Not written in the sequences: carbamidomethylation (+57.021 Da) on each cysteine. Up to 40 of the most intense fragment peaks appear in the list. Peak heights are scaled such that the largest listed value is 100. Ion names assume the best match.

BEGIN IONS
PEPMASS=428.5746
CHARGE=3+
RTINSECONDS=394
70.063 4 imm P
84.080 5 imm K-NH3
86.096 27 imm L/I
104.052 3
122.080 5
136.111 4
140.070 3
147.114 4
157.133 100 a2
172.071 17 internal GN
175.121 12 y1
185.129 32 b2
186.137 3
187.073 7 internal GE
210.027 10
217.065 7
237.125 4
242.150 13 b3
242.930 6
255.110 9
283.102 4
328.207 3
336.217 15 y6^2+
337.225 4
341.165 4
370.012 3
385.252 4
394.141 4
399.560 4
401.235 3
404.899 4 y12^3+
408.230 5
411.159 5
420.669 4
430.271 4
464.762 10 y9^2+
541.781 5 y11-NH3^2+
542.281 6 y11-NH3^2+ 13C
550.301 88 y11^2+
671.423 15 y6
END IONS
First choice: AIGNAGEPASIKR
P(correct): 90%
Modifications: none
Monoisotopic mass: 1282.6993 Da
Intensity explained: 76%
Backbone bonds with an ion: 6 of 12
Observed mass: 1282.702 Da

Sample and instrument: Digested with trypsin. Fragmentation | CID.